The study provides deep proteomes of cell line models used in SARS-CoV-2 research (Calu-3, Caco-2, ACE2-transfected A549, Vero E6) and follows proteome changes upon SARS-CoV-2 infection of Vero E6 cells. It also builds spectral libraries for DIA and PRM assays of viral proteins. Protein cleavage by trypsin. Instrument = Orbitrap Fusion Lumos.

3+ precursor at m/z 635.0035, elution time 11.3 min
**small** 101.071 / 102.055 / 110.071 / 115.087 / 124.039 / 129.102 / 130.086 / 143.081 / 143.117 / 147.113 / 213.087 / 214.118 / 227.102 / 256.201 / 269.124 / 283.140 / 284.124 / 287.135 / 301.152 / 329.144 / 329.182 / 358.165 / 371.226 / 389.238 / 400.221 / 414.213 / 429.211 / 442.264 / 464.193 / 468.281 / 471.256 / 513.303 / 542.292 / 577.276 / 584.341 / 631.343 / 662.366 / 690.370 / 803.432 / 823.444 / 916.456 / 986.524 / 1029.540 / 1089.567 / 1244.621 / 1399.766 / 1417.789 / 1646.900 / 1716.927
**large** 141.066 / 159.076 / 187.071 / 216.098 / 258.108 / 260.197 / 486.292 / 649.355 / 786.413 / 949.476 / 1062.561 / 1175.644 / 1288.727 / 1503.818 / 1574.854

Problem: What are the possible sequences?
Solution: GEAAASQLILYHYPELK - confident, 99%

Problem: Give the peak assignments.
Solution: 101.071: immonium Q; 102.055: immonium E; 110.071: immonium H; 115.087: int(AA-CO); 129.102: y1-H2O; 130.086: y1-NH3; 143.081: int(AA); 147.113: y1; 159.076: a2; 187.071: b2; 214.118: int(AAA); 216.098: int(SQ); 227.102: int(PE); 258.108: b3; 260.197: y2; 269.124: int(ASQ-H2O); 287.135: int(ASQ); 301.152: a4; 329.144: b4; 329.182: int(SQL); 371.226: y3-H2O; 389.238: y3; 400.221: int(ASQL); 414.213: int(LYH); 442.264: int(SQLI); 464.193: int(YHY); 468.281: y4-H2O; 486.292: y4; 577.276: int(LYHY); 631.343: y5-H2O; 649.355: y5; 786.413: y6; 823.444: y14++; 949.476: y7; 1062.561: y8; 1175.644: y9; 1288.727: y10; 1399.766: y11-NH3; 1503.818: y12; 1574.854: y13; 1716.927: y15

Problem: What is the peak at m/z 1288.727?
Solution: Ion: y10. m/z: 1288.727. Corresponds to the last 10 residues (LILYHYPELK), charge 1+.